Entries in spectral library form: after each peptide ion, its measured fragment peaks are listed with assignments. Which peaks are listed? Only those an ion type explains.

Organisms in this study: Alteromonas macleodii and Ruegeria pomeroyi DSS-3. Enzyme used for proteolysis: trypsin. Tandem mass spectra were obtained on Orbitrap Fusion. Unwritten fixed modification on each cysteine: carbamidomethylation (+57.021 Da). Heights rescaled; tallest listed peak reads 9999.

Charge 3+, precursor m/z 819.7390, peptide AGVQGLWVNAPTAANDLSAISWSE
159.091 (9999) = imm(W),
217.081 (2116) = y2-H2O,
228.134 (1322) = b3,
235.092 (8471) = y2,
252.133 (812) = internal-APT-H2O,
270.145 (622) = internal-APT,
285.154 (766) = internal-GVQ,
299.171 (815) = internal-QGL,
301.114 (690) = internal-AND,
341.181 (1023) = internal-APTA,
343.160 (373) = internal-NDL,
356.193 (961) = b4,
361.150 (712) = internal-SWS,
372.151 (510) = internal-AAND,
398.239 (695) = internal-VQGL,
400.196 (556) = internal-WVN,
413.214 (675) = b5,
421.169 (1034) = y3,
471.234 (492) = internal-WVNA,
498.305 (983) = a6,
508.203 (497) = y4,
526.301 (2274) = b6,
570.249 (1874) = internal-PTAAND,
694.366 (465) = b7-H2O,
695.358 (613) = b7-NH3,
712.378 (2206) = b7,
793.432 (379) = b8-H2O,
811.444 (1798) = b8,
925.487 (886) = b9,
996.522 (2732) = b10,
1194.615 (374) = b12
Match probability: 0.99

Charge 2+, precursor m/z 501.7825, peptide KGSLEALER
157.134 (246) = internal-AL-CO,
158.092 (2145) = y1-NH3,
168.113 (301) = b2-H2O,
169.097 (813) = b2-NH3,
173.128 (460) = internal-SL-CO,
175.119 (3845) = y1,
183.113 (206) = internal-SL-H2O,
185.128 (249) = internal-AL,
186.123 (956) = b2,
201.123 (392) = internal-SL,
215.139 (296) = internal-LE-CO,
243.133 (395) = internal-LE,
256.129 (565) = b3-NH3,
273.155 (271) = b3,
287.134 (504) = y2-NH3,
304.161 (388) = y2,
314.170 (301) = internal-LEA,
400.219 (346) = y3-NH3,
401.204 (183) = internal-SLEA,
417.246 (533) = y3,
471.258 (197) = y4-NH3,
488.283 (2690) = y4,
492.778 (743) = prec-H2O^2,
493.272 (1808) = prec-NH3^2,
515.284 (191) = b5,
586.320 (243) = b6,
599.315 (280) = y5-H2O,
617.325 (2561) = y5,
699.404 (226) = b7,
730.409 (1532) = y6,
799.430 (398) = y7-H2O,
817.441 (3159) = y7,
828.445 (186) = b8,
856.453 (657) = y8-H2O,
874.463 (9999) = y8
Match probability: 0.99